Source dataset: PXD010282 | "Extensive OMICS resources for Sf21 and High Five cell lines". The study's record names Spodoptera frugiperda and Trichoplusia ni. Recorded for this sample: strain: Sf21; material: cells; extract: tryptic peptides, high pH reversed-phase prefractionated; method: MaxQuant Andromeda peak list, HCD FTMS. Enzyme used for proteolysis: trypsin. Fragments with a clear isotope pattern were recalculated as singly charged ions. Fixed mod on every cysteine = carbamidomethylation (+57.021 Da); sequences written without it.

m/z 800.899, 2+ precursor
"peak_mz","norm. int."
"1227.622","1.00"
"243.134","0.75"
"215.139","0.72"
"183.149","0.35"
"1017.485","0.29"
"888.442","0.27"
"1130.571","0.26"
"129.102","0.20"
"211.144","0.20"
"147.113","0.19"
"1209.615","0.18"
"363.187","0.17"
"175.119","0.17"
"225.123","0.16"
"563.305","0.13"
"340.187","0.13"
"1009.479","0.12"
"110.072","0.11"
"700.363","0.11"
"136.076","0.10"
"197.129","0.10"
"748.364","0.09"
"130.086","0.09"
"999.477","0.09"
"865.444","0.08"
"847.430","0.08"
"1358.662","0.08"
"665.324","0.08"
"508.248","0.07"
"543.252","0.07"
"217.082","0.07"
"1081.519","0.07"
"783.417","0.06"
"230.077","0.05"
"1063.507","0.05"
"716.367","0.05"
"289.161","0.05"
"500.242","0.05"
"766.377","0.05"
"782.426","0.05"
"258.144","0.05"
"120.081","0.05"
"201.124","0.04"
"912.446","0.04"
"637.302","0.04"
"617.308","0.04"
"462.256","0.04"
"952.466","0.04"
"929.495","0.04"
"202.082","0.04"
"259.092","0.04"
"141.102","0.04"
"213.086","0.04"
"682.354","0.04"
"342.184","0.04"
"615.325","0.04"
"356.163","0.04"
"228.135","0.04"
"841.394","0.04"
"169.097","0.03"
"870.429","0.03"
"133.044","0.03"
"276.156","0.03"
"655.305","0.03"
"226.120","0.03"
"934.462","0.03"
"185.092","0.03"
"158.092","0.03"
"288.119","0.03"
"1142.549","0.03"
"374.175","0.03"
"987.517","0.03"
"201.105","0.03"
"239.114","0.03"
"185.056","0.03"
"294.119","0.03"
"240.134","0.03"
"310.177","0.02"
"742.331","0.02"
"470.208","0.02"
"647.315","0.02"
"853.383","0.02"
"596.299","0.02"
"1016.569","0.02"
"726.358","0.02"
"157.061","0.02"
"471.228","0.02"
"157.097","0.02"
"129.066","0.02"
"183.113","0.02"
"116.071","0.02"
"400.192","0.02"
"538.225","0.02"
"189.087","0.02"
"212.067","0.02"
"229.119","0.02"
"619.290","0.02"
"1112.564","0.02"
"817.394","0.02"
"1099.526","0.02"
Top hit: ELMPLESTHTVSEK
Reliability: firm
Alternative assignments: n/a
Intensity explained: 70%; Cleavages seen: 11 of 13; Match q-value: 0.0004; Order taken from the database: E1-L2, S7-T8
Interpreted peaks: 147.113 = y1+; 276.156 = y2+; 363.187 = y3+; 462.256 = y4+; 563.305 = y5+; 700.363 = y6+; 888.442 = y8+; 1017.485 = y9+; 1130.571 = y10+; 1227.622 = y11+; 1358.662 = y12+; 243.134 = b2+; 374.175 = b3+; 471.228 = b4+; 129.102 = y1-H2O+; 130.086 = y1-NH3+; 258.144 = y2-H2O+; 682.354 = y6-H2O+; 870.429 = y8-H2O+; 999.477 = y9-H2O+; 500.242 = y9-H2O++; 1112.564 = y10-H2O+; 1209.615 = y11-H2O+; 225.123 = b2-H2O+; 356.163 = b3-H2O+; 215.139 = a2+; 183.113 = internal-TV-H2O; 183.149 = internal-PL-CO; 189.087 = internal-ST; 201.124 = internal-TV; 211.144 = internal-PL; 217.082 = internal-ES; 239.114 = internal-TH; 340.187 = internal-PLE; 342.184 = internal-LMP; 665.324 = internal-PLESTH; 110.072 = imm H